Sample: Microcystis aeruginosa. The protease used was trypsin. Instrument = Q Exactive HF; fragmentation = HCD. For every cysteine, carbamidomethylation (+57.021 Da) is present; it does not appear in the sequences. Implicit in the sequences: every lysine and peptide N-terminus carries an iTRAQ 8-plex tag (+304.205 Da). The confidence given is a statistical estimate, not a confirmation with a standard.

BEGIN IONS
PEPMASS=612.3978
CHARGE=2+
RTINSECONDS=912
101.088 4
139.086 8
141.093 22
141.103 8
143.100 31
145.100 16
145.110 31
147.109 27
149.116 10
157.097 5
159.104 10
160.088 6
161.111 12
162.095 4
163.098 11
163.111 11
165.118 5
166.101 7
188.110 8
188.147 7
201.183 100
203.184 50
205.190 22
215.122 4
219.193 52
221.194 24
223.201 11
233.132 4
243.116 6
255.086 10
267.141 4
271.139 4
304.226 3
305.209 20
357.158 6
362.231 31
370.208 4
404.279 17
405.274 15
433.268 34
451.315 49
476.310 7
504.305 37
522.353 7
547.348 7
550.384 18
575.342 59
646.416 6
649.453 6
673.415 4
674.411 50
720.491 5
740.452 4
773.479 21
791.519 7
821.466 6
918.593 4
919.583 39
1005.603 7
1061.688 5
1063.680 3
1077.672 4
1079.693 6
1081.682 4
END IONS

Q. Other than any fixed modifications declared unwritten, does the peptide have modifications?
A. No reportable modification.

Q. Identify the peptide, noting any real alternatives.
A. GAAAVVK
How sure: 99%

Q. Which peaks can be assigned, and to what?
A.
mz,ion
305.209,intact tag
362.231,b1
405.274,a2
433.268,b2
451.315,y1
476.310,a3
504.305,b3
547.348,a4
550.384,y2
575.342,b4
646.416,a5
649.453,y3
674.411,b5
720.491,y4
773.479,b6
791.519,y5

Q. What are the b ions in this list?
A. b1, b2, b3, b4, b5 and b6.

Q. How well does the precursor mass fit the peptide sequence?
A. -3.9 ppm, based on a calculated m/z of 612.4002.

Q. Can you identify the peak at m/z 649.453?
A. m/z 649.453 is identified as y3, representing the last 3 residues (VVK), charge 1+.